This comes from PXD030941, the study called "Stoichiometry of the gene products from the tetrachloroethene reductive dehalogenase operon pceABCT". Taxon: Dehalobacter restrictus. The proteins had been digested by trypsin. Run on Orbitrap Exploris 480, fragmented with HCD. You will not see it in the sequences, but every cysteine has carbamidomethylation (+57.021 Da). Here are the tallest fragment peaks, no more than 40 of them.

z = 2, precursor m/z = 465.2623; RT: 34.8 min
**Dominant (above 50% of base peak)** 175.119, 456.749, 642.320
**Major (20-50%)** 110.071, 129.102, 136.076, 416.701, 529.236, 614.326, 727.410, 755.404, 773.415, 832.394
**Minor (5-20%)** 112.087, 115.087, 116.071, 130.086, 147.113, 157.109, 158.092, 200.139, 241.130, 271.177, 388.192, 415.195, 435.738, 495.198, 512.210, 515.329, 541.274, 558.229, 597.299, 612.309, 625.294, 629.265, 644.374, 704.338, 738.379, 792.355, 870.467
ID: REENIIR - 99%
Modifications: none; Molecular formula: C38H68N14O13; Monoisotopic mass: 928.5090 Da; Error: +1.1 ppm; Matched intensity: 64%; Backbone bonds with an ion: 6 of 6; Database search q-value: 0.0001; Protein: GTP diphosphokinase (GQ588_08920, A0A857DK40); Order not fixed by the main ion series: none
Assignments:
112.087: R-NH3 immonium
157.109: y1-H2O
158.092: y1-NH3
175.119: y1
271.177: y2-NH3
415.195: b3
456.749: precursor-NH3²⁺
512.210: b4-NH3
515.329: y4
529.236: b4
614.326: a5
625.294: b5-NH3
642.320: b5
644.374: y5
727.410: a6
738.379: b6-NH3
755.404: b6
773.415: y6